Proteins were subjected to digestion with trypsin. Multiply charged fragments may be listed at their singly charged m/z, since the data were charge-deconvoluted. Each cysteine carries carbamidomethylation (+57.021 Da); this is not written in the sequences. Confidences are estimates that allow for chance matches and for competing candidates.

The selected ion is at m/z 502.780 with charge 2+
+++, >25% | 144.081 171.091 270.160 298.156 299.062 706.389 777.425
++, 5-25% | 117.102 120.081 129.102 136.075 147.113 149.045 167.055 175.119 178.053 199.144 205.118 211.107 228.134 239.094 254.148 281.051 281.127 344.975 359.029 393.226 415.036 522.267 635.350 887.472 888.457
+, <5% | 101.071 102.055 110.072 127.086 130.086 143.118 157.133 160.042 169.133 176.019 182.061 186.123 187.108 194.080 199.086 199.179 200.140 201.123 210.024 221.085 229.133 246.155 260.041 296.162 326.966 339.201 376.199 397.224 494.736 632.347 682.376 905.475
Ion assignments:
ion	m/z
immonium Q	101.071
immonium E	102.055
immonium F	120.081
y(1)	175.119
a(2)	200.140
b(2)-NH3	211.107
b(2)	228.134
y(2)	246.155
y(3)-NH3	376.199
y(3)	393.226
y(4)	522.267
y(5)	635.350
y(6)	706.389
y(7)	777.425
y(8)-H2O	887.472
y(8)-NH3	888.457
Peptide candidates:
  VQAAIEFAR, high
PTMs: none
Theoretical neutral mass: 1003.5451 Da
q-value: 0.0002
Measured neutral mass: 1003.545 Da